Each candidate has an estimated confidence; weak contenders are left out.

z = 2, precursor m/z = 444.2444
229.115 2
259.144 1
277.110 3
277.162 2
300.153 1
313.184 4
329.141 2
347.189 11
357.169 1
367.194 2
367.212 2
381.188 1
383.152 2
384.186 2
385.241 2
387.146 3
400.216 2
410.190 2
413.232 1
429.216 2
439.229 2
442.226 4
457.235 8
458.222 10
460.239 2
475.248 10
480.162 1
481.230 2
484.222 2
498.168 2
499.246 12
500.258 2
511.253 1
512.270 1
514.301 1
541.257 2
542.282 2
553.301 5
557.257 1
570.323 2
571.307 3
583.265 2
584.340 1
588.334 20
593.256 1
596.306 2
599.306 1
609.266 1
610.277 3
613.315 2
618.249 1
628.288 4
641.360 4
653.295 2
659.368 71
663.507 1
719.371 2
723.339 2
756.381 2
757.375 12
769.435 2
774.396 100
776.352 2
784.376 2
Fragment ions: 347.189 (y3); 475.248 (y4); 588.334 (y5); 659.368 (y6); 774.396 (y7); 229.115 (b2); 300.153 (b3); 413.232 (b4); 457.235 (y4-H2O); 458.222 (y4-NH3); 570.323 (y5-H2O); 571.307 (y5-NH3); 641.360 (y6-H2O); 756.381 (y7-H2O); 757.375 (y7-NH3); 385.241 (a4); 313.184 (int(ALQ)); 329.141 (int(QAE)); 442.226 (int(LQAE))
Best candidate: IDALQAEK (confidence 99%)
Mods: none; Theoretical neutral mass: 886.4760 Da; Precursor mass error: -2.0 ppm; Intensity explained: 74%; Bond coverage: 5 of 7; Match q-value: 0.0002; From protein: Tapemeasure protein (22, Q9B099); Location: 702-709; Organism: Mycobacterium phage; Measured neutral mass: 886.474 Da

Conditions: The analysed material came from Mycobacterium phage Bxb1. Proteolysis was carried out with trypsin. The instrument used was timsTOF Pro 2.